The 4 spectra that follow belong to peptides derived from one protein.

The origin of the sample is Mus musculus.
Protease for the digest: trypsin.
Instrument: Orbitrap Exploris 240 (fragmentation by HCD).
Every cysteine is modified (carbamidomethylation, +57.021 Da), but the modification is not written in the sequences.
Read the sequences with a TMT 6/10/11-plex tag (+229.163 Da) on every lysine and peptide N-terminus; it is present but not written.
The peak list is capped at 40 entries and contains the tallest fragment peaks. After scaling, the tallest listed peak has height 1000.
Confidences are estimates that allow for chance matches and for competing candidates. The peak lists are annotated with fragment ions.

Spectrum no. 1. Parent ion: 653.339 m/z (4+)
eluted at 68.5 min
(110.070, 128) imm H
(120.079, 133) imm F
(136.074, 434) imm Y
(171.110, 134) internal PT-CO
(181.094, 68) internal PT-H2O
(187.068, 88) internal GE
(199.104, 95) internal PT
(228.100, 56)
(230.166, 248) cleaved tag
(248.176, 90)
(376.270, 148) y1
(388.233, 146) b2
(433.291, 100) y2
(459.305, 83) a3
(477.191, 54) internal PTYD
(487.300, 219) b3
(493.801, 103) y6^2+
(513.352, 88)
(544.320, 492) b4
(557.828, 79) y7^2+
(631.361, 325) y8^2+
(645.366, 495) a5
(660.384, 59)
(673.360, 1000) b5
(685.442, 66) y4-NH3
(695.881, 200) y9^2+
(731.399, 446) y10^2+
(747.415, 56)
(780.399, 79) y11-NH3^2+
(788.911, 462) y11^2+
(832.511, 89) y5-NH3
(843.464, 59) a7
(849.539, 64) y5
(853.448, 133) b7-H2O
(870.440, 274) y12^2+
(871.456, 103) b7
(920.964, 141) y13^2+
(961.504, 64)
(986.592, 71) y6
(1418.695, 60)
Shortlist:
1. GTVGEPTYDAEFQHFLRGK 0.99

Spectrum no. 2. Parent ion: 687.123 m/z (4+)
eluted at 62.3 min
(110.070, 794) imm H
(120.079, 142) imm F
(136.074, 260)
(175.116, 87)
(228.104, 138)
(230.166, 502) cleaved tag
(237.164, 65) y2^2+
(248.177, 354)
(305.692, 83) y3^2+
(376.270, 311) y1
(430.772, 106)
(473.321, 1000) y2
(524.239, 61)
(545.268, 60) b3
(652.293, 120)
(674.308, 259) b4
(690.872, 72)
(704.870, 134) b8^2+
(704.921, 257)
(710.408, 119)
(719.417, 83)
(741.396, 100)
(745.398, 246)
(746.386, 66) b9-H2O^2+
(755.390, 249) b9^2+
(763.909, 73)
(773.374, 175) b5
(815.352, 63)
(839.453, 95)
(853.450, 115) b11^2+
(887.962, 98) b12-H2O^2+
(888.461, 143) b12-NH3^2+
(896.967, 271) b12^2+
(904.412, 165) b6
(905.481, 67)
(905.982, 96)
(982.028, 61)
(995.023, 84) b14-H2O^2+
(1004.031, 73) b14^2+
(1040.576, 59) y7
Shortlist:
1. EGEEVMFKTPVSITEHPK 0.99

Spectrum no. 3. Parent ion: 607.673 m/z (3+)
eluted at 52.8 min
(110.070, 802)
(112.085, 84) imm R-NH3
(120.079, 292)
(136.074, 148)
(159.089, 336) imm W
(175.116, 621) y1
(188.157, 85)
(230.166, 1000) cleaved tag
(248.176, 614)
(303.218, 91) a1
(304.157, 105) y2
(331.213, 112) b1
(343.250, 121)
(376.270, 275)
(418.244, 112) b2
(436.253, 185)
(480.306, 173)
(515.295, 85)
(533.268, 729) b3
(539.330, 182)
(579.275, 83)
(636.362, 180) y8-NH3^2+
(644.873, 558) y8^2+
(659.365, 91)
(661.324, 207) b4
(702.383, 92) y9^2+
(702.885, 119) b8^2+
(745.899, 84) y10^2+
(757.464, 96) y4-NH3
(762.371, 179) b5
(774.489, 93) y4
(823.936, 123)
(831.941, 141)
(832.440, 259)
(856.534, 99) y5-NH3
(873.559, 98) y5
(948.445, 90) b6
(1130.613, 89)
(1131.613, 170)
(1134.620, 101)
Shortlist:
1. TSDQTWVKLER 0.99

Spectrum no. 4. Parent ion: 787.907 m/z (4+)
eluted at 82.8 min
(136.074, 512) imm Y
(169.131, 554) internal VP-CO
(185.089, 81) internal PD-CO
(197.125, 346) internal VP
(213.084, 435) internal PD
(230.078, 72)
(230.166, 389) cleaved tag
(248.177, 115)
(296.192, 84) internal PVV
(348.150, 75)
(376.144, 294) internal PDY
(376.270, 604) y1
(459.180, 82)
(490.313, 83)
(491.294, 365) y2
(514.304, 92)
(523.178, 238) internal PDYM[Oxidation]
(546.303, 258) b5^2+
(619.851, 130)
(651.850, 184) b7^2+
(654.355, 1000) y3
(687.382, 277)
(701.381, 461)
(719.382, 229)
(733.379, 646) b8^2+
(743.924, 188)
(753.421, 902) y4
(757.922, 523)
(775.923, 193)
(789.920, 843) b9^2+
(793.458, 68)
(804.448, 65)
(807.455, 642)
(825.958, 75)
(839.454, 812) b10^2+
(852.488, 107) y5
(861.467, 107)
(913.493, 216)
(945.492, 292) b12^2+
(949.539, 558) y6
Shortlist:
1. M[Oxidation]DLEKPNYIVPDYM[Oxidation]PVVYDK 0.99

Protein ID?
Cytoplasmic dynein 1 heavy chain 1 (Dync1h1, Q9JHU4).